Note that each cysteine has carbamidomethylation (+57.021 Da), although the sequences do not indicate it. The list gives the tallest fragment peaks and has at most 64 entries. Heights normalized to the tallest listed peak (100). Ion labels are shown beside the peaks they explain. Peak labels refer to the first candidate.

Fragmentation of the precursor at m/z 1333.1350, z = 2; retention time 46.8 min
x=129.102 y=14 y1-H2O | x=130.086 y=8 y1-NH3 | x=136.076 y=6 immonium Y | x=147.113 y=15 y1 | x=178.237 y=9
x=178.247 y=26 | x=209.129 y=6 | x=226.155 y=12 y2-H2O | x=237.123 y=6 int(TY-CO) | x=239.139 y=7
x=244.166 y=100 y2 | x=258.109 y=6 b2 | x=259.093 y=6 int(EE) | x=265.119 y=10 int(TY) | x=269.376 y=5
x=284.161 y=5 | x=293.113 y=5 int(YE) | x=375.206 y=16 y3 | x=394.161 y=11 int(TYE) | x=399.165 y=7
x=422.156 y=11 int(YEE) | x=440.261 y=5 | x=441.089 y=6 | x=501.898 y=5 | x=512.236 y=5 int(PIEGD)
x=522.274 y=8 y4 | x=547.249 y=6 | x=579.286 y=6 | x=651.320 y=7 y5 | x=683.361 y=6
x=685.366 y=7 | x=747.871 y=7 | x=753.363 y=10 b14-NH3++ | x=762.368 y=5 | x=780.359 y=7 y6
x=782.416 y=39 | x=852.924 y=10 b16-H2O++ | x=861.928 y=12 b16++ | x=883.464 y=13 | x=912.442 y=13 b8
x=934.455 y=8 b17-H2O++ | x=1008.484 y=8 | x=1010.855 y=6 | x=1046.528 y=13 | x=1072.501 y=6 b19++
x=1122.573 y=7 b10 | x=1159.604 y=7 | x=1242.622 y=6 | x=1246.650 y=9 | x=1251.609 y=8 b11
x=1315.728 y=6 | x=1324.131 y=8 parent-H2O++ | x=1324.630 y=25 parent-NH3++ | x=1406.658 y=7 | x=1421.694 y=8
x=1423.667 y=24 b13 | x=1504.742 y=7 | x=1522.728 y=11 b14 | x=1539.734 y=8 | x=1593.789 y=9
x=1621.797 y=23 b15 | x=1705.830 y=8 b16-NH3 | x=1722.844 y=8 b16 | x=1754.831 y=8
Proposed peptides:
1) EQCGPALRPIEGDVVTYEEFMPK 99%
PTMs: only the fixed ones | Monoisotopic mass: 2664.2564 Da | Explained intensity: 61% | Cleavages seen: 14 of 22 | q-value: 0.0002 | Observed mass: 2664.255 Da | Residues whose order the peaks leave open: E1-Q2, C3-R8, P9-I10, G12-D13

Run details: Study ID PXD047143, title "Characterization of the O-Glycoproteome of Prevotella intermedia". Taxon: Prevotella intermedia ATCC 25611 = DSM 20706. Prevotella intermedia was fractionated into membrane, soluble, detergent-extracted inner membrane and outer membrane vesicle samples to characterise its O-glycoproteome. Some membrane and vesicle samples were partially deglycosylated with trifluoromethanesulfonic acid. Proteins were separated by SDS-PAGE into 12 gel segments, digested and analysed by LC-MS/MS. Sample conditions: strain: ATCC 25611. Protein cleavage by trypsin. The mass spectrometer used was Orbitrap Fusion Lumos, with HCD as the fragmentation method.